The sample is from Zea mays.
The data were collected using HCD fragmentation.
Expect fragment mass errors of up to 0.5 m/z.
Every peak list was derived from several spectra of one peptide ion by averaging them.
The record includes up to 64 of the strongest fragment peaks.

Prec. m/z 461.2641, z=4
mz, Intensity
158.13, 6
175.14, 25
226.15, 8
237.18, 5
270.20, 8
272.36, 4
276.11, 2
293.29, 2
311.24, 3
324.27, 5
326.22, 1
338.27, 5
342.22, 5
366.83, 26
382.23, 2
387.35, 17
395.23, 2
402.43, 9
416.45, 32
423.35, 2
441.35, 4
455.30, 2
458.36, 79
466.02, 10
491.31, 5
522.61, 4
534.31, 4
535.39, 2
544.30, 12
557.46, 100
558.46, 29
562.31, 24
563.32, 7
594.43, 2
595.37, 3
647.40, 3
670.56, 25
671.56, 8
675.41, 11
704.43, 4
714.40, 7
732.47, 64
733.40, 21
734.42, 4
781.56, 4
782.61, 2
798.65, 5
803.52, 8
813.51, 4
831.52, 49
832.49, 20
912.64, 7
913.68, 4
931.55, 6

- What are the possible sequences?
  HHESALGVVNQLVAVLR, probability 99%

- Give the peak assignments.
  175.14: y1; 387.35: y3; 458.36: y4; 557.46: y5; 670.56: y6; 798.65: y7; 912.64: y8; 491.31: b4; 562.31: b5; 675.41: b6; 338.27: b6++; 732.47: b7; 366.83: b7++; 831.52: b8; 416.45: b8++; 466.02: b9++; 158.13: y1-NH3; 441.35: y4-NH3; 781.56: y7-NH3; 544.30: b5-H2O; 714.40: b7-H2O; 813.51: b8-H2O; 534.31: a5; 647.40: a6; 704.43: a7; 803.52: a8; 558.46: y5 M+1; 563.32: b5 M+1; 671.56: y6 M+1; 733.40: b7 M+1; 782.61: y7-NH3 M+1; 832.49: b8 M+1; 913.68: y8 M+1

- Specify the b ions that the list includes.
  b4, b5, b6, b7, b8 and b9.

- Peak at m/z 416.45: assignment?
  That peak, m/z 416.45, is b8++: the first 8 residues (HHESALGV), charge 2+.

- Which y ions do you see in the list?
  y1, y3, y4, y5, y6, y7 and y8.